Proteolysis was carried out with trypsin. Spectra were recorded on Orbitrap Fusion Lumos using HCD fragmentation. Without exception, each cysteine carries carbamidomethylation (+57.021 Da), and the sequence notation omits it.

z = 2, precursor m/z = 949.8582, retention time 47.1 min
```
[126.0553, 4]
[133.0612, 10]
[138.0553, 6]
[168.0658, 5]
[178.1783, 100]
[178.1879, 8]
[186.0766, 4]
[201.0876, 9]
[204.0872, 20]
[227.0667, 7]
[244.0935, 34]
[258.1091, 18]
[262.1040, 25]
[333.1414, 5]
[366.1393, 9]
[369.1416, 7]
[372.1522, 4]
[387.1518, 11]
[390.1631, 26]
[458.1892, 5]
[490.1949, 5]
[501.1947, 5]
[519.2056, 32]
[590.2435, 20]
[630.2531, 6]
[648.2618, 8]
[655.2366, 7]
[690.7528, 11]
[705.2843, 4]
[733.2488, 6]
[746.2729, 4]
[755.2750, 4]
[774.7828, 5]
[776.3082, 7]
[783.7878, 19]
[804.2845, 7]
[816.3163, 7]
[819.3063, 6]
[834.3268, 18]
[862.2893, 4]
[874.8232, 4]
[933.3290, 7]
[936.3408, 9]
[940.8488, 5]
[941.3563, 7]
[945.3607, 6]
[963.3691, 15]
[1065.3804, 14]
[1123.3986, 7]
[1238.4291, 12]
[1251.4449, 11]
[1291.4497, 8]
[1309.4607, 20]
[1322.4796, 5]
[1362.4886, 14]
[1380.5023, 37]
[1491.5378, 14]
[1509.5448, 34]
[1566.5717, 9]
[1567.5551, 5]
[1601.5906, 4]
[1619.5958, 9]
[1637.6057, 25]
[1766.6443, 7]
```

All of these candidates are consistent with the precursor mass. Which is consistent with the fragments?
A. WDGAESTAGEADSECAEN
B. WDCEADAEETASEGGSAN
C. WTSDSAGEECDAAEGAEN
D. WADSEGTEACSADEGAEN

The peptide is WTSDSAGEECDAAEGAEN (C).

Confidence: 98%
Fragment ions: 133.0612 [y1] | 262.1040 [y2] | 333.1414 [y3] | 390.1631 [y4] | 519.2056 [y5] | 590.2435 [y6] | 776.3082 [y8] | 936.3408 [y9] | 1065.3804 [y10] | 1251.4449 [y12] | 1322.4796 [y13] | 490.1949 [b4] | 648.2618 [b6] | 705.2843 [b7] | 834.3268 [b8] | 963.3691 [b9] | 1123.3986 [b10] | 1238.4291 [b11] | 1309.4607 [b12] | 1380.5023 [b13] | 1509.5448 [b14] | 1566.5717 [b15] | 1637.6057 [b16] | 1766.6443 [b17] | 244.0935 [y2-H2O] | 372.1522 [y4-H2O] | 501.1947 [y5-H2O] | 630.2531 [b6-H2O] | 816.3163 [b8-H2O] | 945.3607 [b9-H2O] | 1291.4497 [b12-H2O] | 1362.4886 [b13-H2O] | 1491.5378 [b14-H2O] | 1619.5958 [b16-H2O] | 940.8488 [precursor-H2O^2+] | 201.0876 [int AE] | 258.1091 [int AGE] | 387.1518 [int AGEE] | 941.3563 [precursor-H2O^2+ 13C]